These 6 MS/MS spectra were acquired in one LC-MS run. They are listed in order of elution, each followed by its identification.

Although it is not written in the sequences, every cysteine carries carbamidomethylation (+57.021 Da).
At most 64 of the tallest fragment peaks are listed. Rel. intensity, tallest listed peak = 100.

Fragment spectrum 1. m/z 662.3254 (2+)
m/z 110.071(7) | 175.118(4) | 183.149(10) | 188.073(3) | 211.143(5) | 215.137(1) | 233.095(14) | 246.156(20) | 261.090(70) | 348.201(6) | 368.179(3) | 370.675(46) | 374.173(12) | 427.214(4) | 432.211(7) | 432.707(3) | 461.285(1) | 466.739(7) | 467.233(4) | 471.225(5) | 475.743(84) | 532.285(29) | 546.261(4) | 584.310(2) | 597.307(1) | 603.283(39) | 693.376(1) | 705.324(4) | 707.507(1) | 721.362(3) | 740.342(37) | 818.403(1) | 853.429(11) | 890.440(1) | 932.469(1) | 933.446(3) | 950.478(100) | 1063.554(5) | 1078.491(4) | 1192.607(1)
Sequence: MEIPIHGNGEAR, probability 99%
PTMs: none
Formula: C55H90N18O18S
Protein match: Arfaptin-2 (ARFIP2, P53365)
Order taken from the database: N8-E10
Fragment matches: imm(H) at 110.07; y1+ at 175.12; internal IP-CO at 183.15; internal IP at 211.14; a2+ at 233.10; y2+ at 246.16; b2+ at 261.09; internal PIH at 348.20; y7++ at 370.68; b3+ at 374.17; y8++ at 427.21; internal IPIH at 461.29; y9-H2O++ at 466.74; y9-NH3++ at 467.23; b4+ at 471.23; y9++ at 475.74; y10++ at 532.29; y5+ at 546.26; b5+ at 584.31; y6+ at 603.28; a6+ at 693.38; b6+ at 721.36; y7+ at 740.34; y8+ at 853.43; y9-H2O+ at 932.47; y9-NH3+ at 933.45; y9+ at 950.48; y10+ at 1063.55; b10+ at 1078.49; y11+ at 1192.61

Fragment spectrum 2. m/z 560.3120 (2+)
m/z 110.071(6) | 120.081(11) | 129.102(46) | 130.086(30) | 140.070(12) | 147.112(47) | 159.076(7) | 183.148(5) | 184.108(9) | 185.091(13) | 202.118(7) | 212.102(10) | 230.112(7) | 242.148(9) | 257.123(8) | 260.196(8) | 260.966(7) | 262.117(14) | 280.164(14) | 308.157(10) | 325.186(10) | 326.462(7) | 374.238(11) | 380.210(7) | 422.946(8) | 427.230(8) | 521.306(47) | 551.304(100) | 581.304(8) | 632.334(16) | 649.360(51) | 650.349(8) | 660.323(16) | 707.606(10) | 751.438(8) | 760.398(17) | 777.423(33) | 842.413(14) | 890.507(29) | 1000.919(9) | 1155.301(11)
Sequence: QTLQQFNIK, probability 99%
PTMs: none
Formula: C50H82N14O15
Protein match: Arfaptin-2 (ARFIP2, P53365)
Order taken from the database: Q1-T2
Fragment matches: imm(F) at 120.08; y1-H2O+ at 129.10; y1-NH3+ at 130.09; y1+ at 147.11; a2+ at 202.12; b2-H2O+ at 212.10; b2+ at 230.11; internal LQ at 242.15; internal QQ at 257.12; y2+ at 260.20; internal FN at 262.12; y5++ at 325.19; y3+ at 374.24; y4+ at 521.31; precursor-H2O++ at 551.30; b5-H2O+ at 581.30; y5-NH3+ at 632.33; y5+ at 649.36; y6-NH3+ at 760.40; y6+ at 777.42; b7-H2O+ at 842.41; y7+ at 890.51

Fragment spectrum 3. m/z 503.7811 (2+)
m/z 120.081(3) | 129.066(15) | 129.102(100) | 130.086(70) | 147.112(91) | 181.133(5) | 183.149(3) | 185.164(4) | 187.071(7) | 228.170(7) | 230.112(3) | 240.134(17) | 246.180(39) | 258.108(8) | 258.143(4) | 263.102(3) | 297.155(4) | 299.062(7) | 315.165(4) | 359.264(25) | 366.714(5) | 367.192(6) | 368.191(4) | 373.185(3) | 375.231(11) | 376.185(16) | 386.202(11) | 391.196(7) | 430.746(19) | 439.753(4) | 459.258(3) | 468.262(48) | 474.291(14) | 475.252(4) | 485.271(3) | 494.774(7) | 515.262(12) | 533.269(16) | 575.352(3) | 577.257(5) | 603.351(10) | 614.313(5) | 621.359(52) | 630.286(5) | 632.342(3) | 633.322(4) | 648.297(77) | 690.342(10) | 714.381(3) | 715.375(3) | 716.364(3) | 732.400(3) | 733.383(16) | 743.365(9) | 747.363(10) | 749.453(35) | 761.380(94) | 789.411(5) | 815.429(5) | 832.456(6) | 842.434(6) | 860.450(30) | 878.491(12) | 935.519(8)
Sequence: AGEKFDIVK, probability 99%
PTMs: none
Formula: C46H75N11O14
Protein match: Arfaptin-2 (ARFIP2, P53365)
Order taken from the database: none
Fragment matches: imm(F) at 120.08; b2+ at 129.07; y1-H2O+ at 129.10; y1-NH3+ at 130.09; y1+ at 147.11; internal GE at 187.07; y2-H2O+ at 228.17; a3+ at 230.11; internal EK-H2O at 240.13; y2+ at 246.18; b3+ at 258.11; internal EK at 258.14; internal FD at 263.10; internal GEK-H2O at 297.16; internal GEK at 315.17; y3+ at 359.26; y6-NH3++ at 366.71; b4-H2O+ at 368.19; y6++ at 375.23; internal FDI at 376.19; b4+ at 386.20; internal KFD at 391.20; y7-H2O++ at 430.75; y7++ at 439.75; y8-H2O++ at 459.26; y8++ at 468.26; y4+ at 474.29; internal FDIV at 475.25; precursor-H2O++ at 494.77; b5-H2O+ at 515.26; b5+ at 533.27; y5-H2O+ at 603.35; y5+ at 621.36; b6-H2O+ at 630.29; b6+ at 648.30; a7+ at 733.38; b7-H2O+ at 743.37; y6+ at 749.45; b7+ at 761.38; a8+ at 832.46; b8-H2O+ at 842.43; b8+ at 860.45; y7+ at 878.49; y8+ at 935.52

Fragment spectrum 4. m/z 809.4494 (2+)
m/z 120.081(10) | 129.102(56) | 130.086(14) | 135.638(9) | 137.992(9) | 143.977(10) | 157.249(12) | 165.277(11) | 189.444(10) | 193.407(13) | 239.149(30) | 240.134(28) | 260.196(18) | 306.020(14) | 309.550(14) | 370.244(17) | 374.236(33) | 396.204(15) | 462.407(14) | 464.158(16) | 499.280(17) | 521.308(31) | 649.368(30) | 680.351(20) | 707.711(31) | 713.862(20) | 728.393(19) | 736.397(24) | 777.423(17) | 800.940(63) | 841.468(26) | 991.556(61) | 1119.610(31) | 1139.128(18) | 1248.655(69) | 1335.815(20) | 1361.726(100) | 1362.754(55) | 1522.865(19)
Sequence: KQLEQTLQQFNIK, probability 99%
PTMs: none
Formula: C72H120N20O22
Protein match: Arfaptin-2 (ARFIP2, P53365)
Order taken from the database: K1-Q2
Fragment matches: imm(F) at 120.08; y1-H2O+ at 129.10; y1-NH3+ at 130.09; b2-H2O+ at 239.15; b2-NH3+ at 240.13; y2+ at 260.20; b3+ at 370.24; y3+ at 374.24; b4+ at 499.28; y4+ at 521.31; y5+ at 649.37; b6+ at 728.39; b12++ at 736.40; y6+ at 777.42; precursor-NH3++ at 800.94; b7+ at 841.47; y8+ at 991.56; y9+ at 1119.61; y10+ at 1248.66; y11+ at 1361.73

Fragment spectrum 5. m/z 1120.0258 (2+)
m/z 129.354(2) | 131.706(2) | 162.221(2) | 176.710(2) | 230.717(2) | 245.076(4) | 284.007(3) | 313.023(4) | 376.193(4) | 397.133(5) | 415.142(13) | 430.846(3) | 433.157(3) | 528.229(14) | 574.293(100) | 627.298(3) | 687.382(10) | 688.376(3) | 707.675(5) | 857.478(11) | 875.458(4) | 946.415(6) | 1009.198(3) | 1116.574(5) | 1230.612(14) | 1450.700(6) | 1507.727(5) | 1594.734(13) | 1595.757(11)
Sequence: N(+0.98)ETSIVSGGYGGSGDGLIPTGSGR, probability 90%
PTMs: deamidation on N1
Formula: C92H147N27O38
Protein match: Arfaptin-2 (ARFIP2, P53365)
Order taken from the database: N1-E2, T3-S4, I5-V6, G9-Y10, S13-D15, G16-L17, P19-T20, G21-R24
Fragment matches: b2+ at 245.08; y4+ at 376.19; b4-H2O+ at 415.14; b4+ at 433.16; b5-H2O+ at 528.23; y6+ at 574.29; b6-H2O+ at 627.30; y7+ at 687.38; y9+ at 857.48; y12+ at 1116.57; y14+ at 1230.61; y16+ at 1450.70; y17+ at 1507.73; y18+ at 1594.73

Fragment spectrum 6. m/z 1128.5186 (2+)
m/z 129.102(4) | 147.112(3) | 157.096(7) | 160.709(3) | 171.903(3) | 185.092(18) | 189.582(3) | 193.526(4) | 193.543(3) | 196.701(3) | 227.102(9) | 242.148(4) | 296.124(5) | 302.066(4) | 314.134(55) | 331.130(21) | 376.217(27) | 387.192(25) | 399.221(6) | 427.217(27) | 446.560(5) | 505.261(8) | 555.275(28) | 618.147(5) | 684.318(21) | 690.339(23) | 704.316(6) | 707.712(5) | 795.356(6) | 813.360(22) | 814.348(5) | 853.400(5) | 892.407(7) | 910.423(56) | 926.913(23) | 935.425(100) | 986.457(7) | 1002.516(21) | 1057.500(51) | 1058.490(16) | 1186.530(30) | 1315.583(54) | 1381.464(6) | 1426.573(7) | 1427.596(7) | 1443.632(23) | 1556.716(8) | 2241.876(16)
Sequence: (+43.01)-SQKSPELQEEFGYNAETQK, probability 85%; SQK(+43.01)SPELQEEFGYNAETQK, probability 10%
Positional isomers that this scan does not fully resolve.
PTMs: carbamylation on the N-terminus
Formula: C96H146N26O37
Protein match: Arfaptin-2 (ARFIP2, P53365)
Order taken from the database: S1-K3, S4-E6, N14-A15, T17-Q18
Fragment matches (top candidate): y1-H2O+ at 129.10; y1+ at 147.11; internal SP-CO at 157.10; internal SP at 185.09; internal PE at 227.10; internal LQ at 242.15; internal SPE-H2O at 296.12; internal SPE at 314.13; y3+ at 376.22; internal SPEL at 427.22; y4+ at 505.26; y6+ at 690.34; y7+ at 853.40; y8-H2O+ at 892.41; y8+ at 910.42; y16-NH3++ at 926.91; y16++ at 935.43; y9+ at 1057.50; y10+ at 1186.53; y11+ at 1315.58; y12+ at 1443.63; y13+ at 1556.72

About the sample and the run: The biological material was derived from Homo sapiens. Fragmentation was carried out by HCD.